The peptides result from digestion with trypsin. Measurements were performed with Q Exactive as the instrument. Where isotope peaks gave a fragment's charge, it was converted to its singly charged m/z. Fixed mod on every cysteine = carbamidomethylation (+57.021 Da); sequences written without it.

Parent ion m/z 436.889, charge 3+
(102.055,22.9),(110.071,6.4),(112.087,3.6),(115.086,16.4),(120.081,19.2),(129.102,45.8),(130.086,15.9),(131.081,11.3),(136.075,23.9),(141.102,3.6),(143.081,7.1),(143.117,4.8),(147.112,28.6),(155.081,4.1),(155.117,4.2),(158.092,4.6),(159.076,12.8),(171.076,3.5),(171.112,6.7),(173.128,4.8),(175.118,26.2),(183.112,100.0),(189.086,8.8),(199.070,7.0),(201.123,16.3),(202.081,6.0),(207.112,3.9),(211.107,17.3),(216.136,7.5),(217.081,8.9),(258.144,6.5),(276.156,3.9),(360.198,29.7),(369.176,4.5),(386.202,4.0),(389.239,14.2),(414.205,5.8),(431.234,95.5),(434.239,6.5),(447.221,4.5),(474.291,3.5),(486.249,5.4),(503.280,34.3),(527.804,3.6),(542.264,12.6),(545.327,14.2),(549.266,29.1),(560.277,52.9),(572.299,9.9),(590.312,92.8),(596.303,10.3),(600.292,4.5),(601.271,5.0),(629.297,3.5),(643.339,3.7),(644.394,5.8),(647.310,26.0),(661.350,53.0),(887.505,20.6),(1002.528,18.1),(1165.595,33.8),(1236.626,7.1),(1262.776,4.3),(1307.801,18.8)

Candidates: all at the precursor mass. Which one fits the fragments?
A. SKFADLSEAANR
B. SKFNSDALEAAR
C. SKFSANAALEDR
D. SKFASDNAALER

Choice A (SKFADLSEAANR). Matched b and y ions per candidate: 8 for A, 2 for B, 2 for C and 3 for D.

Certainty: 99%
Peak assignments: 175.118 -> y1 +R, 360.198 -> y3 +AN, 431.234 -> y4 +A, 560.277 -> y5 +E, 647.310 -> y6 +S, 216.136 -> b2 +SK, 434.239 -> b4 +FA, 549.266 -> b5 +D, 158.092 -> y1-NH3, 414.205 -> y4-NH3, 542.264 -> y5-H2O, 629.297 -> y6-H2O, 447.221 -> FADL internal, 102.055 -> Imm-E, 112.087 -> Imm-R-NH3, 120.081 -> Imm-F